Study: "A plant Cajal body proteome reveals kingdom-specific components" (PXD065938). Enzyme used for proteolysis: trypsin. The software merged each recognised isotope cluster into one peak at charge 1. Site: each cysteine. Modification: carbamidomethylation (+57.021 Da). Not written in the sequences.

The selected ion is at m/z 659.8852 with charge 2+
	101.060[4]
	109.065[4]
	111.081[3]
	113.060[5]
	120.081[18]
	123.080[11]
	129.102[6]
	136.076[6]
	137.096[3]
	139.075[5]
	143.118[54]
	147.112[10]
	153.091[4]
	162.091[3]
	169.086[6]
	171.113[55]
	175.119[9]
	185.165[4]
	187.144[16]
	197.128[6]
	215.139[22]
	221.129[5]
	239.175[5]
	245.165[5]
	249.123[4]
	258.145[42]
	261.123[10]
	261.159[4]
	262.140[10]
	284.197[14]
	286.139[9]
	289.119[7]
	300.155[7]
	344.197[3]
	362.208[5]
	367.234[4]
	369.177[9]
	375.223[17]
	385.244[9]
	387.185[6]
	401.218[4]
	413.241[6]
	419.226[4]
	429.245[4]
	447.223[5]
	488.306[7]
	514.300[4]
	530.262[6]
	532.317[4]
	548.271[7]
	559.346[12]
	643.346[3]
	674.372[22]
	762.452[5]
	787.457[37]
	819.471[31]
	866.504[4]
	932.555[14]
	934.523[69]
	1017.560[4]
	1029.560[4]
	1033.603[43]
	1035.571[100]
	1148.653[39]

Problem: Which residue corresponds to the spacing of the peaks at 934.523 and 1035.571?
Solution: The interval measures 101.048 and matches threonine (T), residue mass 101.048.

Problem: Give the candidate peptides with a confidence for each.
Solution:
#1 AVITFLDAILDK - 0.99

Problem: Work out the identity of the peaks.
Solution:
* 1035.57 = y9
* 934.52 = y8
* 171.11 = b2
* 143.12 = a2
* 1148.65 = y10
* 787.46 = y7
* 674.37 = y6
* 215.14 = int. IT
* 120.08 = imm(F)
* 375.22 = y3
* 187.14 = int. IT-CO
* 284.20 = b3
* 559.35 = y5
* 262.14 = y2
* 147.11 = y1
* 385.24 = b4
* 488.31 = y4
* 300.16 = int. LDA
* 413.24 = int. LDAI
* 129.10 = y1-H2O
* 197.13 = int. IT-H2O
* 447.22 = int. FLDA
* 362.21 = int. ITF
* 221.13 = int. TF-CO
* 261.16 = int. FL
* 367.23 = b4-H2O
* 1017.56 = y9-H2O
* 514.30 = b5-H2O
* 532.32 = b5
* 249.12 = int. TF
* 344.20 = int. ITF-H2O